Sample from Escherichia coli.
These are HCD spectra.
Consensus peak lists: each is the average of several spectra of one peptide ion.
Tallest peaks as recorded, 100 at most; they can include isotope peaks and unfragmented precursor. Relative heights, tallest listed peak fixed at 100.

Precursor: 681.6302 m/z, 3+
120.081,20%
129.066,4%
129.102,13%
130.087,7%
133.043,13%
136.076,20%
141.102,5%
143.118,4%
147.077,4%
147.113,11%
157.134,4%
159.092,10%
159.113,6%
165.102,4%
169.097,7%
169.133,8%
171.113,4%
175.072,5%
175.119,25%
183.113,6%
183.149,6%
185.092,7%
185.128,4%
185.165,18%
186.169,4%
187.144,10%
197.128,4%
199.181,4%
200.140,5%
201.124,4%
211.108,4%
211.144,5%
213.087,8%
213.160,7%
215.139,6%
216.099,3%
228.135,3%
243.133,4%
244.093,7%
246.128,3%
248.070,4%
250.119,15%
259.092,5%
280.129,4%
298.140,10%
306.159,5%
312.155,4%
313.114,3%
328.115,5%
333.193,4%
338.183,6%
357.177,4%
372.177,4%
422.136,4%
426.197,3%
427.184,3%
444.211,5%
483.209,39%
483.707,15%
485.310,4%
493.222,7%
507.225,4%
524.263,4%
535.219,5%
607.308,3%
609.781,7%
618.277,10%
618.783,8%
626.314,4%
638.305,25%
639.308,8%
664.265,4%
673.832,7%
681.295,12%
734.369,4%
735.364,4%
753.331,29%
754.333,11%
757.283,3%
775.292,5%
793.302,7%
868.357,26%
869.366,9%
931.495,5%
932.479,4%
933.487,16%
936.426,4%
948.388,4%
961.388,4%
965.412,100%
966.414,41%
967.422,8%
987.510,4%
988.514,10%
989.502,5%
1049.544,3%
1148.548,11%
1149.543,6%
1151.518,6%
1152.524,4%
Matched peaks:
- y1, 175.119
- y2, 338.183
- y3, 524.263
- y4, 638.305
- y5, 753.331
- y6, 868.357
- y7, 965.412
- y7(2+), 483.209
- y9, 1151.518
- b2, 175.072
- b4, 422.136
- b5, 535.219
- b6, 664.265
- b7, 793.302
- y7-NH3, 948.388
- b3-H2O, 244.093
- b7-H2O, 775.292
- b9-H2O, 961.388
- a2, 147.077
- a5, 507.225
- int. VP-CO, 169.133
- int. PD-CO, 185.092
- int. VP, 197.128
- int. PD, 213.087
- int. IE-CO, 215.139
- int. IE, 243.133
- int. SC[Carbamidomethyl], 248.070
- int. EE, 259.092
- int. VPD, 312.155
- int. PDD, 328.115
- int. IEE, 372.177
- int. VPDD, 427.184
- imm(C(cam)), 133.043
- imm(Y), 136.076
- imm(W), 159.092
- y7(2+) M+1, 483.707
- y4 M+1, 639.308
- y5 M+1, 754.333
- y6 M+1, 869.366
- y7 M+1, 966.414
- y7 M+2, 967.422
- y9 M+1, 1152.524
Putative peptide: SSSC[Carbamidomethyl]IEEVSVPDDNWYR (prob. 0.99)
Elemental formula: C86H127N23O33S
Backbone bonds with an ion: 13 of 16
Protein: Cyclopropane-fatty-acyl-phospholipid synthase (cfa, P0A9H7)
Position in protein: 2-18
Order taken from the database: S3-C4, S9-V10